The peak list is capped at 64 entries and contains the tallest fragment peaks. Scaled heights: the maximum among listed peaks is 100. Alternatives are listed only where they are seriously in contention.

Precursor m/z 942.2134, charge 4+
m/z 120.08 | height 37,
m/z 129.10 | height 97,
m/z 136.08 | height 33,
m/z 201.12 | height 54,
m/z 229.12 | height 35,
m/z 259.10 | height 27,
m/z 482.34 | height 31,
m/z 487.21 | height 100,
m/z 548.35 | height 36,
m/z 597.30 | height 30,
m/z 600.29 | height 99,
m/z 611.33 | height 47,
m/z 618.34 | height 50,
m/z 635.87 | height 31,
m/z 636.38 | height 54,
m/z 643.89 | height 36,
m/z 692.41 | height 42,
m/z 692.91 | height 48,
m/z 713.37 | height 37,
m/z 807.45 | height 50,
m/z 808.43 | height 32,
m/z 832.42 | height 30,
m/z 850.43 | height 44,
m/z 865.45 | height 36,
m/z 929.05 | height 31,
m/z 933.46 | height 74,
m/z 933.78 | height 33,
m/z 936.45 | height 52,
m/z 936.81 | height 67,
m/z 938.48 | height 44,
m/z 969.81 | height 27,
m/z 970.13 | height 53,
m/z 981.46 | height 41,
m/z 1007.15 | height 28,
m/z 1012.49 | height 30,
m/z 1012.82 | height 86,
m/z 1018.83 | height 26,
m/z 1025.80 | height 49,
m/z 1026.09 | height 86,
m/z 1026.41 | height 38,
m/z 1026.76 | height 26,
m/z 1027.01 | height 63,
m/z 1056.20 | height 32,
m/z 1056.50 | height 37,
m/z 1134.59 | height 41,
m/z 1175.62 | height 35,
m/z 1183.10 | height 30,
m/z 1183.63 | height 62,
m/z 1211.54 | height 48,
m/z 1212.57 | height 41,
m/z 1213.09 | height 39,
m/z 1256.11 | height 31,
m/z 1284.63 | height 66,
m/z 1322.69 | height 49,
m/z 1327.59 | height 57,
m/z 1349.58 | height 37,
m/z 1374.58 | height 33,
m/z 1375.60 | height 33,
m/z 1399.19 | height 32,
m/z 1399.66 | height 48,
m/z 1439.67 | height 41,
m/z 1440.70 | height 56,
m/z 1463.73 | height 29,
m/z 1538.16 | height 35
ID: DLEELLQQTEGSGVDVYTHGEMLPAHYYPAFKK
Assignment confidence: tentative
Observed mass: 3764.824 Da
Peak assignments: 611.33 y10²⁺, 1027.01 y17²⁺, 1399.19 y25²⁺, 1056.20 y28³⁺, 229.12 b2, 487.21 b4, 600.29 b5, 713.37 b6, 129.10 y1-H2O, 201.12 a2, 120.08 imm(F), 136.08 imm(Y)

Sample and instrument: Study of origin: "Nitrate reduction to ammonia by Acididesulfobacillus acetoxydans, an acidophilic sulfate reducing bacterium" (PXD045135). This sample is of Acididesulfobacillus acetoxydans origin. Sample conditions: strain: DSM 29876; material: cells; medium: anoxic basal medium with glycerol and yeast extract; time: mid-exponential phase; treatment: nitrate as electron acceptor (20 mM nitrate). For digestion, trypsin was used. Fragmentation by HCD; spectra measured on Orbitrap Exploris 480.